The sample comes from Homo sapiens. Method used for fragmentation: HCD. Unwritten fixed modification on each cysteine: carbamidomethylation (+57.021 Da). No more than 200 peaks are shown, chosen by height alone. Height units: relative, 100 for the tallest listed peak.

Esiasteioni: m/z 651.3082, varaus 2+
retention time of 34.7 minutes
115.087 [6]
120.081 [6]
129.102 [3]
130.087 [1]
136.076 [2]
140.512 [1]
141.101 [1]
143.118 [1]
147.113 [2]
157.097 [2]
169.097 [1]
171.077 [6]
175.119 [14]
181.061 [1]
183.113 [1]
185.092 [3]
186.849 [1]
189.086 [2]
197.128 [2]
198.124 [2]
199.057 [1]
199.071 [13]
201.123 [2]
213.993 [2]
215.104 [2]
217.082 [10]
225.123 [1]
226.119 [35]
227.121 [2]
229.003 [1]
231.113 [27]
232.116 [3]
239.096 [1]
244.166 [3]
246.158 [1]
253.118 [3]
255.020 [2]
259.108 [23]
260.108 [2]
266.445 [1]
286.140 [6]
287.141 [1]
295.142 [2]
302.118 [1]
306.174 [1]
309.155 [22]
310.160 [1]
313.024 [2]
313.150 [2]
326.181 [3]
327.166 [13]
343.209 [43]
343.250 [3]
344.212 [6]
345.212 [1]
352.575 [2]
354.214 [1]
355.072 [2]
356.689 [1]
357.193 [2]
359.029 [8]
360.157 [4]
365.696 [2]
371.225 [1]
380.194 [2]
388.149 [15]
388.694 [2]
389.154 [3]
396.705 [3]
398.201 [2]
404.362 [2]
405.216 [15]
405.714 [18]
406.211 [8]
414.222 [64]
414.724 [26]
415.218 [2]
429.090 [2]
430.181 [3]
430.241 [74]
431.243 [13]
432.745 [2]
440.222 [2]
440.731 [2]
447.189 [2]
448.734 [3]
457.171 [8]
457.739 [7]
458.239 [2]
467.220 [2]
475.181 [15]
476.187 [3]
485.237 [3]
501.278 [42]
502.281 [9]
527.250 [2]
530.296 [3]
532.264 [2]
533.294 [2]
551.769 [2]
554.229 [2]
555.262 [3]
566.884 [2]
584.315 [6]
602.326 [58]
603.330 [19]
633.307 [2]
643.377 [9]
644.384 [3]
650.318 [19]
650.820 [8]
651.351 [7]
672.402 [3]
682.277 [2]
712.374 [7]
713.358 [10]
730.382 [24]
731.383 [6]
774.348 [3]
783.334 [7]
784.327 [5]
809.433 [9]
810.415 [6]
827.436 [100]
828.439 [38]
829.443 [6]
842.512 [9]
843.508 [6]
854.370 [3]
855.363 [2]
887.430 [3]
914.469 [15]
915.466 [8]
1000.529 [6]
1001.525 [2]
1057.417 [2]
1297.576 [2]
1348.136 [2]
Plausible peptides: {"[Gln->pyro-Glu]-QFESPQTASPAR": "99%"}
Mods: cyclisation to pyroglutamate on the N-terminus; Formula: C56H84N16O20; Theoretical neutral mass: 1300.6048 Da; Bond coverage: 10 of 11; Species: Homo sapiens; Measured neutral mass: 1300.602 Da; Stretches of unproven order: Q1-F2
Peak annotations: imm F 120.081; PA-CO internal 141.101; SP-CO internal 157.097; PA internal 169.097; y1 175.119; SP internal 185.092; ES-CO internal 189.086; PQ-CO internal 198.124; ES-H2O internal 199.071; ES internal 217.082; PQ internal 226.119; PQ internal 13C 227.121; a2 231.113; a2 13C 232.116; y2 246.158; b2 259.108; SPQ-H2O internal 295.142; PQT-H2O internal 309.155; PQT-H2O internal 13C 310.160; SPQ internal 313.150; y3-NH3 326.181; PQT internal 327.166; y3 343.209; y3 13C 344.212; y3 13C2 345.212; y7-H2O++ 356.689; a3 360.157; y7++ 365.696; b3 388.149; b3 13C 389.154; PQTA internal 398.201; y8-H2O++ 405.216; y8++ 414.222; y8++ 13C 414.724; y4 430.241; y4 13C 431.243; a4 447.189; y9-H2O++ 448.734; b4-H2O 457.171; y9++ 457.739; y9++ 13C 458.239; b4 475.181; b4 13C 476.187; PQTAS internal 485.237; y5 501.278; y5 13C 502.281; b5-H2O 554.229; y6-H2O 584.315; y6 602.326; y6 13C 603.330; b6-H2O 682.277; y7-H2O 712.374; y7-NH3 713.358; y7 730.382; y7 13C 731.383; b7-H2O 783.334; y8-H2O 809.433; y8-NH3 810.415; y8 827.436; y8 13C 828.439; y8 13C2 829.443; b8-H2O 854.370; y9 914.469; y9 13C 915.466